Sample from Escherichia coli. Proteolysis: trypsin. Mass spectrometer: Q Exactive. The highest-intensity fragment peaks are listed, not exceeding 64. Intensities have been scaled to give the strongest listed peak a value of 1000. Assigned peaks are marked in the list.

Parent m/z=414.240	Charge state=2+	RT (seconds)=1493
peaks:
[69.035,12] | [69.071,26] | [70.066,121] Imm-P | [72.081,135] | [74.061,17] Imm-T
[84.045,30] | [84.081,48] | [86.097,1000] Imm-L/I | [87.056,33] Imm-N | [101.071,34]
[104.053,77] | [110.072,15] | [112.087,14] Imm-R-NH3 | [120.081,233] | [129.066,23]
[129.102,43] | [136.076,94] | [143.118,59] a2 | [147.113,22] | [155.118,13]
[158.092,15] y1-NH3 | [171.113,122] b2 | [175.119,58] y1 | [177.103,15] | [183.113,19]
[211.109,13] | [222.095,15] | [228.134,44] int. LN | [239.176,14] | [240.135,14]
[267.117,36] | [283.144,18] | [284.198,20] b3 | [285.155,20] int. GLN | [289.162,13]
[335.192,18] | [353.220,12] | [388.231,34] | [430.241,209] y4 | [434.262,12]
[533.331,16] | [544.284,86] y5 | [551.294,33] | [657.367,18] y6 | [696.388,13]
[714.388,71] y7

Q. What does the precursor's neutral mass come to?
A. Using (m/z − 1.00728) × 2, the mass is 826.465 Da.

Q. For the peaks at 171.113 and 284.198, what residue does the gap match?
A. Subtraction gives 113.085, which matches the residue mass of leucine or isoleucine (L/I) (113.084).

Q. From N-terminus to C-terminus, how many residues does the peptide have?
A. 8 amino acid residues.

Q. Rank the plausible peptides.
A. IGLNPTGR
Assignment confidence: very strong
Also possible: -
Probably co-isolated: MYVVSTK, 2+, precursor 414.22. Ions: y1 147.113, y3 335.192, y4 434.262, y5 533.331, y6 696.388